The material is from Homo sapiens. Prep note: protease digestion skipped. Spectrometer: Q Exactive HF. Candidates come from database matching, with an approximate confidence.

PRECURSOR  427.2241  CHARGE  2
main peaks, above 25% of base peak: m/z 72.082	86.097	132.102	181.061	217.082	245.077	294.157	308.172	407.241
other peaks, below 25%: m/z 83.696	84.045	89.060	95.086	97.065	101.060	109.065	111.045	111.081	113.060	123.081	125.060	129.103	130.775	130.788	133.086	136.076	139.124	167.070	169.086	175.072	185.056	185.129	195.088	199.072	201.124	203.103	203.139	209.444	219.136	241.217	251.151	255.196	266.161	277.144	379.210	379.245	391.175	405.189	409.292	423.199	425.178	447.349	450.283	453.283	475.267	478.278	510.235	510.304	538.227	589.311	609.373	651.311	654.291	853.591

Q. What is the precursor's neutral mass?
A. Using (m/z − 1.00728) × 2, the mass is 852.434 Da.

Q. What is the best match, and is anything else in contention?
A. DEVGHLAL (near certain)

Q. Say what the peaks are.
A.
132.102 → y1
203.139 → y2
453.283 → y4
510.304 → y5
609.373 → y6
245.077 → b2
538.227 → b5
651.311 → b6
185.129 → y2-H2O
217.082 → a2
510.235 → a5
195.088 → internal GH
251.151 → internal HL
294.157 → internal VGH
308.172 → internal GHL
379.210 → internal GHLA
407.241 → internal VGHL
423.199 → internal EVGH
72.082 → immonium V
84.045 → immonium E-H2O
86.097 → immonium L/I

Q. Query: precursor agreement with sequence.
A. That is an error of -0.6 ppm, since the calculated m/z is 427.2243.

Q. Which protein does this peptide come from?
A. Optic atrophy 3 protein (OPA3, Q9H6K4), residues 124 to 131.

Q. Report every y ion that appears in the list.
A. y1, y2, y4, y5 and y6.

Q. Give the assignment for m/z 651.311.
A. That peak, m/z 651.311, is b6: the first 6 residues (DEVGHL), charge 1+.